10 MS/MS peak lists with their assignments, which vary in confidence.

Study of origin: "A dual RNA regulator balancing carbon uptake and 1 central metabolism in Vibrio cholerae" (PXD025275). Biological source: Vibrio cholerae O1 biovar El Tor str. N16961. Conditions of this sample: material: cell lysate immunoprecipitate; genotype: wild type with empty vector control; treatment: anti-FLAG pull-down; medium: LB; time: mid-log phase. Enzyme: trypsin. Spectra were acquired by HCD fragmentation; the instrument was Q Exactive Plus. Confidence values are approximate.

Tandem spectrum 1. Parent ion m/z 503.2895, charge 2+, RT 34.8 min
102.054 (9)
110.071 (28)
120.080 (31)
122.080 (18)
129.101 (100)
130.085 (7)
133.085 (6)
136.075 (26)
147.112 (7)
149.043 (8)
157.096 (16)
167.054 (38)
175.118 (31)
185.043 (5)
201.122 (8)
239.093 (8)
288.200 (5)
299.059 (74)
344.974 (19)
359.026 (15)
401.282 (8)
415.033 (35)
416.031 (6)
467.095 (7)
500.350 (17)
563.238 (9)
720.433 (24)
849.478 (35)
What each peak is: {"129.101": "a2", "849.478": "y7", "175.118": "y1", "136.075": "immonium Y", "720.433": "y6", "500.350": "y4", "157.096": "b2", "102.054": "immonium E", "401.282": "y3", "288.200": "y2"}
Ranked matches:
- GVEGYVILR | strong, 95%
Bond coverage: 6 of 8 | Observed mass: 1004.564 Da

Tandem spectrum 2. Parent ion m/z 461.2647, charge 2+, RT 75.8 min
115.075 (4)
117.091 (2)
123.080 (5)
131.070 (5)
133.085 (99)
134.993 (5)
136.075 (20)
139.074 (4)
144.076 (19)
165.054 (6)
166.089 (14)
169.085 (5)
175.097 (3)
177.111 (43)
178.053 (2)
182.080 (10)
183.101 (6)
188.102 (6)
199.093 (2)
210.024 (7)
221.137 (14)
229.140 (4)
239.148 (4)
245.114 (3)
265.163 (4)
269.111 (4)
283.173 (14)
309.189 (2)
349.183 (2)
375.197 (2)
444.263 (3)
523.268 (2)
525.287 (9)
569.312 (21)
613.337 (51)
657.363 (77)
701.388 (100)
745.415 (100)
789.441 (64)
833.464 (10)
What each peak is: -
Ranked matches: no confident match
Observed mass: 920.515 Da

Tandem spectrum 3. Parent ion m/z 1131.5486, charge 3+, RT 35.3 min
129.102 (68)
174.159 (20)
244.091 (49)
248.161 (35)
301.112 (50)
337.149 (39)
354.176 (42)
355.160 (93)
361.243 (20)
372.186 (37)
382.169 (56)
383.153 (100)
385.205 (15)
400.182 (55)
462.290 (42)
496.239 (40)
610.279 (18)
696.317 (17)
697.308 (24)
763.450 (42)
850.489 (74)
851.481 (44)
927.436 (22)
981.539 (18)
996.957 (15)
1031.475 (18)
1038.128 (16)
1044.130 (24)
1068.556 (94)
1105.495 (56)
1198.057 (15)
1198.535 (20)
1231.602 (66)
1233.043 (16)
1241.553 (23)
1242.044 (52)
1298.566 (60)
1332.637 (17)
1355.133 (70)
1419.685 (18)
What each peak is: -
Ranked matches: no reliable match
Observed mass: 3391.624 Da

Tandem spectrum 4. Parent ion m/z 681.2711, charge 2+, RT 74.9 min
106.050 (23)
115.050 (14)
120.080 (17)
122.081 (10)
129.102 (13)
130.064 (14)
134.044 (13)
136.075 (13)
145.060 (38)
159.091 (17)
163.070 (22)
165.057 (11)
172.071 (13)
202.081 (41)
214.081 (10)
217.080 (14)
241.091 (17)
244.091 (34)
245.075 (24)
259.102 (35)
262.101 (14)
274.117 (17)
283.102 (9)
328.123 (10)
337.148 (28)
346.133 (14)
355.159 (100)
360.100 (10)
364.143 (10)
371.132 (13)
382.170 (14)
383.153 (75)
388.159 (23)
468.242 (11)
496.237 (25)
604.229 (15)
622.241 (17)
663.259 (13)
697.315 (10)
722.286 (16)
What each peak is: -
Ranked matches: no reliable match
Observed mass: 1360.528 Da

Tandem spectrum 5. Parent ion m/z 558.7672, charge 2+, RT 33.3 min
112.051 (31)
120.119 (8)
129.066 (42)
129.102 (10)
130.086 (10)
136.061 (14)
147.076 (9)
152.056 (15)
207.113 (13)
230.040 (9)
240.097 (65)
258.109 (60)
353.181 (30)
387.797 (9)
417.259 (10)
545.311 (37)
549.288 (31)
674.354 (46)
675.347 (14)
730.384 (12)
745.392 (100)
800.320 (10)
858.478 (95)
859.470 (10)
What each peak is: -
Ranked matches: no confident match
Observed mass: 1115.520 Da

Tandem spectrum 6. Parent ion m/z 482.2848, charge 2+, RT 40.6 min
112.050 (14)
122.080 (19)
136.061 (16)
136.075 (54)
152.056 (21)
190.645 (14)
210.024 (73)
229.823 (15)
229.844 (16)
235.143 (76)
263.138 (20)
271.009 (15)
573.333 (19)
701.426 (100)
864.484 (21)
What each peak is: {"701.426": "y6", "235.143": "a2", "136.075": "immonium Y", "864.484": "y7", "263.138": "b2"}
Ranked matches:
- VYADVLRK | weak, 50%
Observed mass: 962.555 Da

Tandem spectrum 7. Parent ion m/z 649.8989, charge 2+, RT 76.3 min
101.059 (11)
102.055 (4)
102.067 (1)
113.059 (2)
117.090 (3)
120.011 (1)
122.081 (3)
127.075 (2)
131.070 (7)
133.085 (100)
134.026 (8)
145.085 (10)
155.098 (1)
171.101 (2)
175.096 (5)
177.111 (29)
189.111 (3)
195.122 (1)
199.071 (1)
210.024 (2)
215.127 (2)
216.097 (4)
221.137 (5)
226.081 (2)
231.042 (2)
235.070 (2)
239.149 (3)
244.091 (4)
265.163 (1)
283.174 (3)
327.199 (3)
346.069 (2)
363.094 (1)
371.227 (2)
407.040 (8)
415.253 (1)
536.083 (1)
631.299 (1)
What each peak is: -
Ranked matches: no peptide assigned
Observed mass: 1297.783 Da

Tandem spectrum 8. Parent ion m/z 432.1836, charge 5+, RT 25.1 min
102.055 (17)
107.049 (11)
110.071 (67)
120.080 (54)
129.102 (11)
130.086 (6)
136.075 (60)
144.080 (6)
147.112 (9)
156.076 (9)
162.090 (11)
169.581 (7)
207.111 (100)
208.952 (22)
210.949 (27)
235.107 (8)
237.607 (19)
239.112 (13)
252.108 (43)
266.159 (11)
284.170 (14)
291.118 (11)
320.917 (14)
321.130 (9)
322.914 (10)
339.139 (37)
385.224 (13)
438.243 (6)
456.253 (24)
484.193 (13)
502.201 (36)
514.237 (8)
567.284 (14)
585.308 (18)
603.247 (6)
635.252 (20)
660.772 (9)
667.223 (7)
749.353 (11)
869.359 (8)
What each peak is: -
Ranked matches: no confident match
Observed mass: 2155.882 Da

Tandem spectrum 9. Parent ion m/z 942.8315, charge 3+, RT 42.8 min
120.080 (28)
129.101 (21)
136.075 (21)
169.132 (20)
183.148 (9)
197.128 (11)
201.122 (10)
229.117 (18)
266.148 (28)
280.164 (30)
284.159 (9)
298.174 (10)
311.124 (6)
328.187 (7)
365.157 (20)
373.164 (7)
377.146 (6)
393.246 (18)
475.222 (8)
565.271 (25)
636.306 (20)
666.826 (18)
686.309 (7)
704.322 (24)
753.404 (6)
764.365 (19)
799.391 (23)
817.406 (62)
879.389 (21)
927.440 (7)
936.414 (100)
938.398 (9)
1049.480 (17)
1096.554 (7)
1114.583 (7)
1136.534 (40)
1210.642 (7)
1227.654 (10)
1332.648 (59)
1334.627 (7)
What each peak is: -
Ranked matches: unidentified
Observed mass: 2825.473 Da

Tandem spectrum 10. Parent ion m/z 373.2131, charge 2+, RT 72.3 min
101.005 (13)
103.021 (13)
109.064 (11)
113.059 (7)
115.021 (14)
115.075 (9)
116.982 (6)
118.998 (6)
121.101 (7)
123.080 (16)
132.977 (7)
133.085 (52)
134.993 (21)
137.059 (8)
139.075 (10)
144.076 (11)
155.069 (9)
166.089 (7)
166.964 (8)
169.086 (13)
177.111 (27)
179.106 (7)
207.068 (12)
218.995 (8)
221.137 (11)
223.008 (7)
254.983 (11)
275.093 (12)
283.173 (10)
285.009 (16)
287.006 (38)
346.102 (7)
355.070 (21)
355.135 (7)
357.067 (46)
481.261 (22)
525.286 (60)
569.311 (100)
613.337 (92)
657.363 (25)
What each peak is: -
Ranked matches: no peptide assigned
Observed mass: 744.412 Da